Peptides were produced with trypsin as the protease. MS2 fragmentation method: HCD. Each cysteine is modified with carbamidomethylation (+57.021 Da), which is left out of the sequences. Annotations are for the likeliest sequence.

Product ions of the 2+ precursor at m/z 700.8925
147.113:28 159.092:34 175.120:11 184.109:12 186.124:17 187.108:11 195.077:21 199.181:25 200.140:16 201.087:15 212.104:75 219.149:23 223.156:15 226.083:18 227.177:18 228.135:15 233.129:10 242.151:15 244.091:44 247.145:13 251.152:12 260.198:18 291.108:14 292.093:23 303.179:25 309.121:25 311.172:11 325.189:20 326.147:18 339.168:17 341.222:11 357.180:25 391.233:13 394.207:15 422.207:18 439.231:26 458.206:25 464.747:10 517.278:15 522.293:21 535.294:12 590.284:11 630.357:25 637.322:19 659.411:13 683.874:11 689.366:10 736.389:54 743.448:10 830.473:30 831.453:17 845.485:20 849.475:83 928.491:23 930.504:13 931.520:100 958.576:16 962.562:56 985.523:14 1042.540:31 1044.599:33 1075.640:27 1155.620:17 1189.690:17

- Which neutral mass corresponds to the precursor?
  The expression (m/z − 1.00728) × 2 evaluates to 1399.770 Da.

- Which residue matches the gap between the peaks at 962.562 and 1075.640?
  The spacing of 113.078 matches leucine or isoleucine (L/I), whose residue mass is 113.084.

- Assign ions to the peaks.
  y1 (147.113); y2 (260.198); y4 (522.293); y5 (637.322); y6 (736.389); y7 (849.475); y8 (962.562); y9 (1075.640); y10 (1189.690); b2 (212.104); b3 (326.147); b4 (439.231); b2-17 (195.077); b3-17 (309.121); b4-17 (422.207); b5-17 (535.294); a2 (184.109); internal-PNL (325.189); internal-NLI (341.222)

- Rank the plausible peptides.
  1) NPNLIIVDDFIK: very strong

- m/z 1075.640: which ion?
  Peak m/z 1075.640 -> y9: the last 9 residues (LIIVDDFIK), charge 1+.